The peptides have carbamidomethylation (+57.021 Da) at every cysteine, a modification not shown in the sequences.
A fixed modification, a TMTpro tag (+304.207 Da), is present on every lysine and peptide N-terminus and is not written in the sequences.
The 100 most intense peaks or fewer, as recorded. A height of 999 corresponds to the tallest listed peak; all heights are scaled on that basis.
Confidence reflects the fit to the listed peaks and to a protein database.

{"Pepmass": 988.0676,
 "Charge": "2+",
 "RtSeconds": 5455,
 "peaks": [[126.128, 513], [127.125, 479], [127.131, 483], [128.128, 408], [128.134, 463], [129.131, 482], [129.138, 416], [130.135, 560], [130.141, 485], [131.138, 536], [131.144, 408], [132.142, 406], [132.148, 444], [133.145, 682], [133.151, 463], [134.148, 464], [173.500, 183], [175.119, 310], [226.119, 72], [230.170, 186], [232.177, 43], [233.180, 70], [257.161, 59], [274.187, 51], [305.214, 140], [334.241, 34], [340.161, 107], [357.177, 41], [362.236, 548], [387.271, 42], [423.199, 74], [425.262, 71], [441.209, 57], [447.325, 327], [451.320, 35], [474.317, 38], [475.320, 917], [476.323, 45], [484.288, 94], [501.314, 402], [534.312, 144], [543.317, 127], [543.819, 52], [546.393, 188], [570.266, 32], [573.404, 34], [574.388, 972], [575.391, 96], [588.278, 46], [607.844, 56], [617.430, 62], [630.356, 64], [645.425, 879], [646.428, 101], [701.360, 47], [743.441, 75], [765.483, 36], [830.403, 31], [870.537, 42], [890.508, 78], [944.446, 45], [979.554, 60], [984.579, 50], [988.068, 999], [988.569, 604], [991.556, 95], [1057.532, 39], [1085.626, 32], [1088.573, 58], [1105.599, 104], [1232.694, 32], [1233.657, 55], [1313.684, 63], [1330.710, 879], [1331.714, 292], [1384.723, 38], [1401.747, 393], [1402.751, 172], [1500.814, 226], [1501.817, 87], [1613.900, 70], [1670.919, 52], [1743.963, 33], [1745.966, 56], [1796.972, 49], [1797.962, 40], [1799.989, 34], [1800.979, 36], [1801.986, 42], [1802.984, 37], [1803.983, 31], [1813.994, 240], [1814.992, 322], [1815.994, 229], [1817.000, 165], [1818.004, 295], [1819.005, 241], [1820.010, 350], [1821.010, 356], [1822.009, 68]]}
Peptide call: GLVAPQNTFLENIVR
Assignment confidence: 0.99
Monoisotopic mass: 1974.1223 Da
Precursor mass error: -0.8 ppm
Explained intensity: 82%
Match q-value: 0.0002
Residues whose order the peaks leave open: none
Marked peaks: 988.068 parent^2, 574.388 b3, 475.320 b2, 645.425 b4, 1330.710 y11, 133.145 tag reporter, 988.569 parent^2+i, 130.135 tag reporter, 362.236 b1, 131.138 tag reporter, 126.128 tag reporter, 130.141 tag reporter, 127.131 tag reporter, 129.131 tag reporter, 127.125 tag reporter, 134.148 tag reporter, 128.134 tag reporter, 133.151 tag reporter, 132.148 tag reporter, 129.138 tag reporter, 131.144 tag reporter, 128.128 tag reporter, 132.142 tag reporter, 501.314 y4, 1401.747 y12, 447.325 a2, 175.119 y1, 1331.714 y11+i, 1500.814 y13, 546.393 a3, 1402.751 y12+i, 305.214 tag ion, 340.161 internal PQN, 1105.599 y9, 646.428 b4+i, 575.391 b3+i, 991.556 y8, 484.288 y4-NH3, 1501.817 y13+i, 890.508 y7, 743.441 y6, 226.119 internal PQ, 1613.900 y14, 630.356 y5, 1313.684 y11-NH3, 617.430 a4, 979.554 parent-NH3^2, 257.161 y2-NH3, 1088.573 y9-NH3, 441.209 internal PQNT, 1233.657 y10, 274.187 y2, 984.579 b7, 701.360 internal PQNTFL, 588.278 internal PQNTF, 476.323 b2+i, 870.537 b6, 387.271 y3, 357.177 internal LEN, 1384.723 y12-NH3, 334.241 a1, 1085.626 b8, 1232.694 b9

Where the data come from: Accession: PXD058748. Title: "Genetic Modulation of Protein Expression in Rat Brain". The sample under study is from Rattus norvegicus. The sample: material: whole brain. Cleavage enzyme: trypsin. Fragmentation was carried out by HCD, with Orbitrap Fusion as the instrument.